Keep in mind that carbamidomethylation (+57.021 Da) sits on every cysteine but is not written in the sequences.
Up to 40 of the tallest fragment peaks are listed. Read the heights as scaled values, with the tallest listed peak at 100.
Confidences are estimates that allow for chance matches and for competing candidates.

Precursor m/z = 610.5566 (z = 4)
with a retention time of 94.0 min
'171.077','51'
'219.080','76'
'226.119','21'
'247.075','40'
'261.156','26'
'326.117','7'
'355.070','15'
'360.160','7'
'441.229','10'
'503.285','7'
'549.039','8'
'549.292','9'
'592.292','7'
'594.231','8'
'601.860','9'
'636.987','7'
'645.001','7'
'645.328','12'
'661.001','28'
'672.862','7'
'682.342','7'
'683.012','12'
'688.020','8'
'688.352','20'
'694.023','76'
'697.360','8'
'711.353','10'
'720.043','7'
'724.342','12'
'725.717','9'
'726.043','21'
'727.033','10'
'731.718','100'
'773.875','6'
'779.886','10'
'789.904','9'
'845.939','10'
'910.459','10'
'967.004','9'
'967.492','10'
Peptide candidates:
1. DMIVMRDSFGIRHPSGHLENK	near certain
Molecular formula: C104H167N33O31S2; Calculated mass: 2438.1947 Da; Mass error: +1.1 ppm; Explained intensity: 58%; Bonds covered: 9 of 20; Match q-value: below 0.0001; From protein: Alpha-aminoadipic semialdehyde synthase, mitochondrial (Aass, Q99K67); Position in protein: 834-854; Observed mass: 2438.197 Da; Residues whose order the peaks leave open: D1-M2, M5-F9, G10-R12, P14-S15, G16-H17, L18-E19, N20-K21
Ions assigned: 219.080 is a2, 247.075 is b2, 261.156 is y2, 360.160 is b3, 441.229 is y8(2+), 503.285 is y4, 549.039 is y19(4+), 549.292 is y19(4+) M+1, 661.001 is y17(3+), 672.862 is y12(2+), 694.023 is y18(3+), 697.360 is y6, 711.353 is b12(2+), 731.718 is y19(3+), 779.886 is b13(2+)

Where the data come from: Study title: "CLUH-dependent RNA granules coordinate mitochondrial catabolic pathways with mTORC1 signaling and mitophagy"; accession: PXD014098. Taxonomy: Mus musculus. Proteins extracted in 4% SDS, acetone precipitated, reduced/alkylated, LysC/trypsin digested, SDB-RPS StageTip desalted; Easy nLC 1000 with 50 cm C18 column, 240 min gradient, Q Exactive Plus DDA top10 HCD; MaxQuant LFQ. Sample conditions: material: primary hepatocytes; genotype: liver-specific Cluh knockout. The peptides come from proteins digested with trypsin. Precursors were fragmented using HCD.